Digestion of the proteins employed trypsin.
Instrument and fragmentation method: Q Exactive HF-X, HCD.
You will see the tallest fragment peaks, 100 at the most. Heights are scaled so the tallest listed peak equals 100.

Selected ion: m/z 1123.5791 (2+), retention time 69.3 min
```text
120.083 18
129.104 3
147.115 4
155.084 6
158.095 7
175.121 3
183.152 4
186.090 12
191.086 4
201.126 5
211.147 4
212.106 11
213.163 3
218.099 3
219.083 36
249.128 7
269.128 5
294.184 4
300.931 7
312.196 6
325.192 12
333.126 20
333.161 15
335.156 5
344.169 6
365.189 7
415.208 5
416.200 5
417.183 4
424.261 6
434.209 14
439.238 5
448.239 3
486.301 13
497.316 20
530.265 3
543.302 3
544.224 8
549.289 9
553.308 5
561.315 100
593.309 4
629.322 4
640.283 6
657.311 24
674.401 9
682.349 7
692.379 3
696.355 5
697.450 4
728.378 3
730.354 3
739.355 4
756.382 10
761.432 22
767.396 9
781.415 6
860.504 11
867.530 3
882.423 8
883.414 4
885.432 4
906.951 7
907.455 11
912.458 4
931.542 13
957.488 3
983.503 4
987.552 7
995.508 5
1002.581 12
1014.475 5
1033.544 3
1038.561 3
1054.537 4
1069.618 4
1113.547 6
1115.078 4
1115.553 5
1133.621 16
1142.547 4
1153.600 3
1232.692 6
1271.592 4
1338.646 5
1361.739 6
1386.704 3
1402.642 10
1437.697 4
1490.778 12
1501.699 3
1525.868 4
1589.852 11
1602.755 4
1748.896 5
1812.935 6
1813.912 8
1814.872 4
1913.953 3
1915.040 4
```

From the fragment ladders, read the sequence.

At charge 2+, a precursor m/z of 1123.5791 gives a neutral mass of 2245.144 Da.

For the y series, read from the C-terminus and start from water plus a proton (19.018):
y1 147.115: +128.097 = K
y3 365.189: +218.074 = a gap (could be A + M(+15.99), or M + S, in either order)
y5 561.315: +196.126 = a gap (could be P + V, in either order)
y6 674.401: +113.086 = L/I
y7 761.432: +87.031 = S
y8 860.504: +99.072 = V
y9 931.542: +71.038 = A
y10 1002.581: +71.039 = A
y11 1133.621: +131.040 = M
y12 1232.692: +99.071 = V
y13 1361.739: +129.047 = E
y14 1490.778: +129.039 = E
y15 1589.852: +99.074 = V
From the last y ion to the intact peptide (MH+): 656.30 = an open gap

b series (read from the N-terminus; start 1.007, a proton):
b2 219.083: +218.076 = a gap (could be A + M(+15.99), or M + S, in either order)
b3 333.126: +114.043 = N
b5 544.224: +211.098 = a gap (could be N + P, in either order)
b6 657.311: +113.087 = L/I
b7 756.382: +99.071 = V
b8 885.432: +129.050 = E
b9 1014.475: +129.043 = E
b10 1113.547: +99.072 = V

From these steps alone: {218.076}N{211.098}LVEEVMAAVSL{196.126}{218.074}K. I and L are not distinguished.

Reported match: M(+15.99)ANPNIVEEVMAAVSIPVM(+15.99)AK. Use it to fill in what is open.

218.076: M(+15.99)A, 218.073 by calculation
211.098: PN, 211.096 by calculation
196.126: PV, 196.121 by calculation
218.074: M(+15.99)A, 218.073 by calculation
Total: 2245.116 Da calculated, 2245.144 Da from the precursor.

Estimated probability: 0.99
Explained peaks:
129.104 y1-H2O
147.115 y1
155.084 b2-CH4SO
158.095 AN-CO internal
183.152 IP-CO internal
186.090 AN internal
191.086 a2
201.126 y2-NH3
211.147 IP internal
212.106 NP internal
213.163 IV internal
219.083 b2
269.128 b3-CH4SO
325.192 PNI internal
333.126 b3
344.169 PVM(+15.99) internal
365.189 y3
415.208 PVM(+15.99)A internal
424.261 PNIV internal
439.238 NPNI internal
497.316 y5-CH4SO
544.224 b5
553.308 PNIVE internal
561.315 y5
593.309 b6-CH4SO
640.283 b6-NH3
657.311 b6
674.401 y6
682.349 PNIVEE internal
692.379 b7-CH4SO
739.355 b7-NH3
756.382 b7
761.432 y7
860.504 y8
885.432 b8
931.542 y9
1002.581 y10
1014.475 b9
1069.618 y11-CH4SO
1113.547 b10
1115.078 precursor-NH3++
1133.621 y11
1232.692 y12
1361.739 y13
1490.778 y14
1589.852 y15